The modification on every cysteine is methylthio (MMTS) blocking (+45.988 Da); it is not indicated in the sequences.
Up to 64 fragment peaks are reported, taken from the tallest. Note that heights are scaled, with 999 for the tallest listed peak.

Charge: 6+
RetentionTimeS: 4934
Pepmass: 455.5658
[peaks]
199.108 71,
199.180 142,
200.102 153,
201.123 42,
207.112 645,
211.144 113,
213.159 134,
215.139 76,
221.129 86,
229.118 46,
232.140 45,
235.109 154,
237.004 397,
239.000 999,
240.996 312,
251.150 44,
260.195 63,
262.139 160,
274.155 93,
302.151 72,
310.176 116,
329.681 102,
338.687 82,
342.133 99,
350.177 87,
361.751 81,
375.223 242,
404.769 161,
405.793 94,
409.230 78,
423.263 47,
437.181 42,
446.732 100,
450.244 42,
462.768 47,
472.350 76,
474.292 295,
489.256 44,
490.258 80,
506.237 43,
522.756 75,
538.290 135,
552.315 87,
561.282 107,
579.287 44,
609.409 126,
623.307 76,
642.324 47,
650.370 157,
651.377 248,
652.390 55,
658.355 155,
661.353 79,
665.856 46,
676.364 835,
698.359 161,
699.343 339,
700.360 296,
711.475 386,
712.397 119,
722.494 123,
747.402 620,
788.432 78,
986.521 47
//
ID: AQSKPHVGDENVHHYQLHIDLYK 0.90
PTMs: none | Formula: C122H182N36O36 | Theoretical neutral mass: 2727.3517 Da | Precursor mass error: -0.2 ppm | Taxon: Saccharomyces cerevisiae
Explained peaks: 200.10 b2 | 310.18 y2 | 423.26 y3 | 538.29 y4 | 623.31 b12-NH3^2+ | 651.38 y5 | 788.43 y6

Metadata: Organism of origin: Saccharomyces cerevisiae. Conditions of this sample: material: whole cell lysate, affinity pulldown eluate; medium: YPD; time: mid-exponential phase. Enzyme: trypsin. Instrument for these spectra: Q Exactive.